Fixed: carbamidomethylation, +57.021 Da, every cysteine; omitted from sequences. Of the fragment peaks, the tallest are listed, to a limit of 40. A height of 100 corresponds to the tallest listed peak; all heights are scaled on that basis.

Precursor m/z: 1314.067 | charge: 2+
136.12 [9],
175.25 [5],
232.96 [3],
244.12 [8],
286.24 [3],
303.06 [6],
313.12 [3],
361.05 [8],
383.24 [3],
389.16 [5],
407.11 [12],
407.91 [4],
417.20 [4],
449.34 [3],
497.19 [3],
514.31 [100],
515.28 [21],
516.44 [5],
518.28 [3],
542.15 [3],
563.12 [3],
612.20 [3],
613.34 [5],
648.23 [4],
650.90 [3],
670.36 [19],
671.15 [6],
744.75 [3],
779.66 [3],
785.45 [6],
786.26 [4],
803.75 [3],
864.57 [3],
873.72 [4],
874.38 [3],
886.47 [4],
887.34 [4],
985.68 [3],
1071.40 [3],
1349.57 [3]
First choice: ENYYSSFTSAQDYGQTN(+0.98)GVPNQR
Estimated probability: 98%
Molecular formula: C112H159N31O43 | Monoisotopic mass: 2626.1208 Da | Intensity explained: 76% | Bond coverage: 12 of 22 | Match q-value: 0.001 | Protein: TonB-dependent receptor (HKX05_19900, A0A7Y7QYJ5) | Protein positions: 796-818 | Neutral mass: 2626.119 Da | Order taken from the database: E1-N2, Y4-Q11, D12-Y13, G14-Q15
Interpreted peaks:
136.12  imm. Y
175.25  y1+
244.12  b2+
286.24  y2-NH3+
303.06  y2+
389.16  b3-H2O+
407.11  b3+
407.91  b3+ 13C
417.20  y3+
497.19  y4-NH3+
514.31  y4+
515.28  y4+ 13C
542.15  a4+
613.34  y5+
670.36  y6+
785.45  y7+
874.38  b7-NH3+
886.47  y8+
1071.40  y10+
1349.57  y12+

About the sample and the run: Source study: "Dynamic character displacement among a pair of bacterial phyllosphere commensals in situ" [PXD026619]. Organisms in this study: Rhizobium sp. Leaf68 and Sphingomonas sp. Leaf257. The protein sample was treated with trypsin for digestion. The measurements used Orbitrap Fusion as the mass spectrometer and HCD for fragmentation. Fragment tolerance: 0.5 m/z.